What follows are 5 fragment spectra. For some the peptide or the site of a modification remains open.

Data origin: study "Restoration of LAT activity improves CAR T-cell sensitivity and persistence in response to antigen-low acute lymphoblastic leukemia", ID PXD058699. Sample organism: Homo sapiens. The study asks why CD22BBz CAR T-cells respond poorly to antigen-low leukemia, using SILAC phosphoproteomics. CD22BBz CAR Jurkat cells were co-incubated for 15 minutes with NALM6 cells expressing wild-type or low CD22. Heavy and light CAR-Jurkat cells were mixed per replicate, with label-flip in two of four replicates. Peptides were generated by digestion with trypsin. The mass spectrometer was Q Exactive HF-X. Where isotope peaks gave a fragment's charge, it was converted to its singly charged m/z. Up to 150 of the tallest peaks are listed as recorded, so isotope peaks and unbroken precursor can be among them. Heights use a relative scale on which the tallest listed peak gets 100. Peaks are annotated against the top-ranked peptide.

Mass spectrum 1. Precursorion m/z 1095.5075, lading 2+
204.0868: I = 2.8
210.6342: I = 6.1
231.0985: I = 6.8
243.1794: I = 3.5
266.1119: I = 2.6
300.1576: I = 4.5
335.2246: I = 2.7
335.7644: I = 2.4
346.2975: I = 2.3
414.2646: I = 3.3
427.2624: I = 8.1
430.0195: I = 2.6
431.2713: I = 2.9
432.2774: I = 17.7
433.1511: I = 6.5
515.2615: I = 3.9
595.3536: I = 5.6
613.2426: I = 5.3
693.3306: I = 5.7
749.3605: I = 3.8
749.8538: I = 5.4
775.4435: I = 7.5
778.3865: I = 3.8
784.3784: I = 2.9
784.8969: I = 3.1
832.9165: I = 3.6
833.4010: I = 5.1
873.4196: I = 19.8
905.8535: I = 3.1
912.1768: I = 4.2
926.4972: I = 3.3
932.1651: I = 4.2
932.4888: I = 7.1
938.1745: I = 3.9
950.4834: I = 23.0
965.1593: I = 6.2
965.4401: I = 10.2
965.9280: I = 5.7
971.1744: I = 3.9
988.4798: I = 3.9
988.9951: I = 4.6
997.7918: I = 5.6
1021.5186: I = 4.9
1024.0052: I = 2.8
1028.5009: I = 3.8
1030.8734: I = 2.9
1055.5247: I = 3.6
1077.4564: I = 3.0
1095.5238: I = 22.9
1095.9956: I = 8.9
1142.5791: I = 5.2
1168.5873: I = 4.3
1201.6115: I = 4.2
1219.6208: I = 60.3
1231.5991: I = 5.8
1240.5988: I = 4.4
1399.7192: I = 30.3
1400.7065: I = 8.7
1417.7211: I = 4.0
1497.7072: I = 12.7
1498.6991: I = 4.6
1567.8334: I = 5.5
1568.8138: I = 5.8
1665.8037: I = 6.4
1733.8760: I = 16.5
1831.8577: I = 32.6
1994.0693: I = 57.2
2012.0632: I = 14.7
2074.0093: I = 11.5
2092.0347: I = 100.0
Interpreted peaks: -
Proposed peptides: no peptide assigned
Neutral mass: 2189.000 Da

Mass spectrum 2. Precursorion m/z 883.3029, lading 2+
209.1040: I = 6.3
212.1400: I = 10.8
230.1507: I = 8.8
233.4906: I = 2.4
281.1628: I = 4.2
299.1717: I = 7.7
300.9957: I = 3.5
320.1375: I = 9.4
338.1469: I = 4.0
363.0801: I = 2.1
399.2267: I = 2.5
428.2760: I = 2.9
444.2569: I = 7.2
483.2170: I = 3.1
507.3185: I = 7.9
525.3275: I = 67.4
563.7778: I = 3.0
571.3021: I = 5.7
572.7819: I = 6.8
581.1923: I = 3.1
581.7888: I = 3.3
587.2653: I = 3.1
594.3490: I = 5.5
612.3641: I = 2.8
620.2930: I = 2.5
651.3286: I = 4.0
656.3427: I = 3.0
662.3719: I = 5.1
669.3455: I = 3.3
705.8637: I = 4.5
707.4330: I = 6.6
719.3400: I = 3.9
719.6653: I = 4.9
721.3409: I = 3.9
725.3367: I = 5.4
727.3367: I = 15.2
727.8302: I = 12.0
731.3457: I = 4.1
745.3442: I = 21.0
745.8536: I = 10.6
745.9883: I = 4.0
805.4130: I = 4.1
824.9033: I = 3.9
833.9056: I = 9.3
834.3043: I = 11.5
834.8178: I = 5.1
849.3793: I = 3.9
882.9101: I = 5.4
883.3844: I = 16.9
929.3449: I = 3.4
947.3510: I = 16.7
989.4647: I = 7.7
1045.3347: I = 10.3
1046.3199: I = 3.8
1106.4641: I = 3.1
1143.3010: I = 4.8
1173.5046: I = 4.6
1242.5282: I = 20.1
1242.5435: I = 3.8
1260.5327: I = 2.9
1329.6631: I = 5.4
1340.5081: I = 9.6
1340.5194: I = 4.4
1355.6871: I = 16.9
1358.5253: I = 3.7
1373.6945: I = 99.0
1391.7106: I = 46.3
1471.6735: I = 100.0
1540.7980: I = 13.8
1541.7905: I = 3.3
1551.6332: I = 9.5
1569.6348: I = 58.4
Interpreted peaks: -
Proposed peptides: unknown
Neutral mass: 1764.591 Da

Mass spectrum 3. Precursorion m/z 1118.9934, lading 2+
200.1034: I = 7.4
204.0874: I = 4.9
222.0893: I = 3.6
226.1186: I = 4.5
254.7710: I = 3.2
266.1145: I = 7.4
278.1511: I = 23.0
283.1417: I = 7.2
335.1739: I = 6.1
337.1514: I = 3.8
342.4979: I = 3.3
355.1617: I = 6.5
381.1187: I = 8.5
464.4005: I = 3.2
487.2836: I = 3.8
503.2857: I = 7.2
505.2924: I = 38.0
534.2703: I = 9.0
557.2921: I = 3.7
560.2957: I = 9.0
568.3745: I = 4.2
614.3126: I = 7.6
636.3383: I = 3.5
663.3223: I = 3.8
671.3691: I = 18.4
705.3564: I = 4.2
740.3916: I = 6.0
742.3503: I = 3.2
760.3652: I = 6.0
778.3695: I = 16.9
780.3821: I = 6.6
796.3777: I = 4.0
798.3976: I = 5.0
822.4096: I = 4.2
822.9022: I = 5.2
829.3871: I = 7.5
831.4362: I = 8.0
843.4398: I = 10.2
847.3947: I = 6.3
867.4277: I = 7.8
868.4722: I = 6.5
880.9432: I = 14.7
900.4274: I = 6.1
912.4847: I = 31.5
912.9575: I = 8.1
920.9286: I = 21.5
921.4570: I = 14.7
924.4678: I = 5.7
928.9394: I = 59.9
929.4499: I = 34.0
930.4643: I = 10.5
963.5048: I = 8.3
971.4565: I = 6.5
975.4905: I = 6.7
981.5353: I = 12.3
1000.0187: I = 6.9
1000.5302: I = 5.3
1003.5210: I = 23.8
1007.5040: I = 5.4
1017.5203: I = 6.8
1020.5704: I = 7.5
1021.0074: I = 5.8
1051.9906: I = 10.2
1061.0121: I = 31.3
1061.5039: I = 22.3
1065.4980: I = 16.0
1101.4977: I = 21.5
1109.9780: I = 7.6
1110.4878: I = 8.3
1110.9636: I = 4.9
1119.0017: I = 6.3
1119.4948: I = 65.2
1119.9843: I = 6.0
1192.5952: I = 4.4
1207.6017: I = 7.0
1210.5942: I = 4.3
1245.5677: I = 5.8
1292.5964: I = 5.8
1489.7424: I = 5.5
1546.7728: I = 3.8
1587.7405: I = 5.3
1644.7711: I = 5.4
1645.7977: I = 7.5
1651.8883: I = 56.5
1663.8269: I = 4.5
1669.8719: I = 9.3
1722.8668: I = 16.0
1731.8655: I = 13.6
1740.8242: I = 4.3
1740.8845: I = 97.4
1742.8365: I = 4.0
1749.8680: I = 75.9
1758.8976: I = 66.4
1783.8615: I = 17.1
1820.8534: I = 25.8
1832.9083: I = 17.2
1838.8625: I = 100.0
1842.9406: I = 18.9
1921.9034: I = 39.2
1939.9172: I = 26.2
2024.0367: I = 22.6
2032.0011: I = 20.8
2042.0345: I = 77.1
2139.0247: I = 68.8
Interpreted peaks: -
Proposed peptides: no confident match
Neutral mass: 2235.972 Da

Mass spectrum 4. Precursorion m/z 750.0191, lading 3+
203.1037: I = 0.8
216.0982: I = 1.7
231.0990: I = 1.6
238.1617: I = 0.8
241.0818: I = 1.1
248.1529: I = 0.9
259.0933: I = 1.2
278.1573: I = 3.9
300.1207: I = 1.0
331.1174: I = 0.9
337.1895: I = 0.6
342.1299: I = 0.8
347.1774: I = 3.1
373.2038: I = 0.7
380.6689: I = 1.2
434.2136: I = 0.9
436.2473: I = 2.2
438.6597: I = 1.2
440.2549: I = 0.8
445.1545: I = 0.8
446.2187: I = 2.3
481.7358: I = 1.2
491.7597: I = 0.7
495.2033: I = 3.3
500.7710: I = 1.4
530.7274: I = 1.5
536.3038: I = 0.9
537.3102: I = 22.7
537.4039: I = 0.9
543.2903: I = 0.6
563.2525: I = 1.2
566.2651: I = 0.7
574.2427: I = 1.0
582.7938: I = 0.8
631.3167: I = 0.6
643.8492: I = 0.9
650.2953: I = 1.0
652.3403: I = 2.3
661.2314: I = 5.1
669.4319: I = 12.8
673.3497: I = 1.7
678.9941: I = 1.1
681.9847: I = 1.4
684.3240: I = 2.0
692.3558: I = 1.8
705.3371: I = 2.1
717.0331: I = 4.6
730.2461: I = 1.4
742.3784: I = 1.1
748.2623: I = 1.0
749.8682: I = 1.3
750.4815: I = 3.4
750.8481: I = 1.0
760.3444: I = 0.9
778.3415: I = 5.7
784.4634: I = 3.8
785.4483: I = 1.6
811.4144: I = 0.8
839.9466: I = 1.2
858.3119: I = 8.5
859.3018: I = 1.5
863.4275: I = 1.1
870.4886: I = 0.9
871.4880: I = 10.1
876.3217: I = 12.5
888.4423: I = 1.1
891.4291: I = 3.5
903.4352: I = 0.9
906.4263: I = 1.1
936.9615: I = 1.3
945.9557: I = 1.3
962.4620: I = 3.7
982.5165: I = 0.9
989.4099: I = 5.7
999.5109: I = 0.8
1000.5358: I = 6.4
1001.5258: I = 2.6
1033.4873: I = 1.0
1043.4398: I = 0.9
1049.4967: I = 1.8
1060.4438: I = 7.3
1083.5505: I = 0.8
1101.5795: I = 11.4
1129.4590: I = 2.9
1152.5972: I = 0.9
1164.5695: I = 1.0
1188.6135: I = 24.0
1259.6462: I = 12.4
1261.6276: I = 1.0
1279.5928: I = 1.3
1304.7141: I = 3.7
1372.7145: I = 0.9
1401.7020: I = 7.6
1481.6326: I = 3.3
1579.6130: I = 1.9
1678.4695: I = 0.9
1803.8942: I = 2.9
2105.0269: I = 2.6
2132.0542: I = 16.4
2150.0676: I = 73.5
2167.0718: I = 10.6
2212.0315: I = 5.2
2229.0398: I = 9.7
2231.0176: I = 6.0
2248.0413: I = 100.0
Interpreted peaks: 2248.0413 is precursor+ | 1188.6135 is y11+ | 876.3217 is b7+ | 1259.6462 is y12+ | 858.3119 is b7-H2O+ | 1060.4438 is b9+ | 989.4099 is b8+ | 778.3415 is b7-H3PO4+ | 962.4620 is b9-H3PO4+ | 891.4291 is b8-H3PO4+ | 495.2033 is b8++ | 446.2187 is b8-H3PO4++ | 530.7274 is b9++ | 481.7358 is b9-H3PO4++ | 438.6597 is b7++ | 1372.7145 is y13+
Proposed peptides:
1. ET[+79.9663]AEHLDLAGASSRPKDSQR (weak)
Neutral mass: 2247.035 Da

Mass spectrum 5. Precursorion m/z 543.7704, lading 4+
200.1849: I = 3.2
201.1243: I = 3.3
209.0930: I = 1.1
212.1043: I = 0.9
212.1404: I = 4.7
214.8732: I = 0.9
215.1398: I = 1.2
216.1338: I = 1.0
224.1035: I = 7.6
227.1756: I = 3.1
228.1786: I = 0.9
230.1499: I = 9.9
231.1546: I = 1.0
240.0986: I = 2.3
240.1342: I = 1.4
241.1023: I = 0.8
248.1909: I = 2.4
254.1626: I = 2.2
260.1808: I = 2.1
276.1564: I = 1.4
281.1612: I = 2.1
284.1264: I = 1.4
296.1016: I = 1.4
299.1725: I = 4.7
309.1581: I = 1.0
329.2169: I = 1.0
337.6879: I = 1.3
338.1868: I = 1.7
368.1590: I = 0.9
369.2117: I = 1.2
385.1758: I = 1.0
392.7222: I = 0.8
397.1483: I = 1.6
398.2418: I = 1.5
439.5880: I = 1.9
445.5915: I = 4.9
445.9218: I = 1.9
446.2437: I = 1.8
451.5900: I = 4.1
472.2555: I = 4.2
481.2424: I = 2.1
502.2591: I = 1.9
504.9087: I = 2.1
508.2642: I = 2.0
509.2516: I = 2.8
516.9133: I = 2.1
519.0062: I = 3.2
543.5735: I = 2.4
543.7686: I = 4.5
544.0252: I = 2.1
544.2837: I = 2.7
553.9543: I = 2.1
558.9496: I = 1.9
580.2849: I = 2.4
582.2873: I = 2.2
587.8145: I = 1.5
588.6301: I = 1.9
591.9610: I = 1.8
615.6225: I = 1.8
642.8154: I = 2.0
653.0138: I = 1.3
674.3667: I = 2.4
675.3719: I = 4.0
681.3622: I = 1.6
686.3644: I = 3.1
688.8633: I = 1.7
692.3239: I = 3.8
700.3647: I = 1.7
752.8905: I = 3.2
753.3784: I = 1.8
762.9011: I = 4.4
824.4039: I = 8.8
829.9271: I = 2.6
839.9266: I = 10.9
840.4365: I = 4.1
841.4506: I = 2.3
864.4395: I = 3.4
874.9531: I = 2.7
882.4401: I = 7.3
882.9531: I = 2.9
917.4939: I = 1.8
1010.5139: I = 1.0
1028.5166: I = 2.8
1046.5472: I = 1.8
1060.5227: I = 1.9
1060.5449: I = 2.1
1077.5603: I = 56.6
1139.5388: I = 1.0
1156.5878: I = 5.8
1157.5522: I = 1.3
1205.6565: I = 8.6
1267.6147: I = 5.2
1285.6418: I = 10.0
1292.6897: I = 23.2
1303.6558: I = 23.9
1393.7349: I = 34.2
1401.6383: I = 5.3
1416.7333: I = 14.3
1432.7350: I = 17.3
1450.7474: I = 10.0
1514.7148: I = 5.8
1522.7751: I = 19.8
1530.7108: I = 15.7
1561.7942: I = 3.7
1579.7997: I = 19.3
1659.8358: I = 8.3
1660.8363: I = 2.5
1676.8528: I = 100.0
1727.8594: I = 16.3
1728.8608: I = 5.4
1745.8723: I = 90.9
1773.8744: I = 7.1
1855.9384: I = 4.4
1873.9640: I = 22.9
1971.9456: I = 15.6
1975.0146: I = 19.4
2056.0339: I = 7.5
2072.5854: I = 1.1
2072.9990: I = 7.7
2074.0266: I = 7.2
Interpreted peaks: 1676.8528 is y16+ | 1745.8723 is y17-H3PO4+ | 1077.5603 is y10+ | 1393.7349 is y13+ | 1292.6897 is y12+ | 1873.9640 is y18-H3PO4+ | 1522.7751 is y14+ | 1975.0146 is y19-H3PO4+ | 1579.7997 is y15+ | 1971.9456 is y18+ | 230.1499 is internal-TK | 824.4039 is y8+ | 1205.6565 is y11+ | 1659.8358 is y16-NH3+ | 2072.9990 is y19+ | 212.1404 is internal-TK-H2O | 543.7686 is precursor++++ | 1561.7942 is y15-H2O+ | 201.1243 is b2+ | 752.8905 is y14-H2O++ | 519.0062 is y19++++ | 509.2516 is y5+ | 829.9271 is y16-H2O++ | 1660.8363 is y16-NH3+ 13C | 674.3667 is b13-H3PO4++ | 580.2849 is y6+ | 240.0986 is b4-NH3++ | 254.1626 is internal-PR | 508.2642 is y14+++ | 753.3784 is y14-NH3++ | 688.8633 is y13-NH3++ | 338.1868 is y2+ | 397.1483 is internal-TKS[+79.9663] | 681.3622 is b7-H3PO4+ | 398.2418 is b4-H3PO4+ | 284.1264 is internal-PGE | 296.1016 is internal-KS[+79.9663] | 329.2169 is b3+ | 216.1338 is internal-SK | 231.1546 is internal-TK 13C
Proposed peptides:
1. VTKS[+79.9663]PGETSKPRPFAGGGYR (very strong)
Formula: C92H147N28O31P
Taxon: Homo sapiens
Neutral mass: 2171.052 Da